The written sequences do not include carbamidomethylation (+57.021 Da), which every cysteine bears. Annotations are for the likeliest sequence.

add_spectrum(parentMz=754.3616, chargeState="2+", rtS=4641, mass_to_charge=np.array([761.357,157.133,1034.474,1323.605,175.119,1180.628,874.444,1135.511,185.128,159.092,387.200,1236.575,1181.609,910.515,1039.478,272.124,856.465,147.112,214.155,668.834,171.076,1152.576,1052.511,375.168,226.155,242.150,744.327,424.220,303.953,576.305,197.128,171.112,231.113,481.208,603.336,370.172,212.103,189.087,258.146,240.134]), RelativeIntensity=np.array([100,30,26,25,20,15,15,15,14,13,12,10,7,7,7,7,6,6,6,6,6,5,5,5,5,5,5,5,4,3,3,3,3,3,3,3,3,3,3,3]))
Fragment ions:
y1 175.119
y3 387.200
y6 761.357
y7 874.444
y8 1034.474
y9 1135.511
y10 1236.575
y11 1323.605
b2 185.128
y3-NH3 370.172
y6-NH3 744.327
a2 157.133
internal ST-H2O 171.076
internal ST 189.087
internal PN 212.103
internal TCI 375.168
Match: AISTTCIPNYPDR
Estimated probability: 0.99
Molecular formula: C64H102N18O22S
Error: -3.3 ppm

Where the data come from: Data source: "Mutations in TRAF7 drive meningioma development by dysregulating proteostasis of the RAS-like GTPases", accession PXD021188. Sample species: Homo sapiens. Peptides were generated by digestion with trypsin. Mass spectrometer: Q Exactive HF.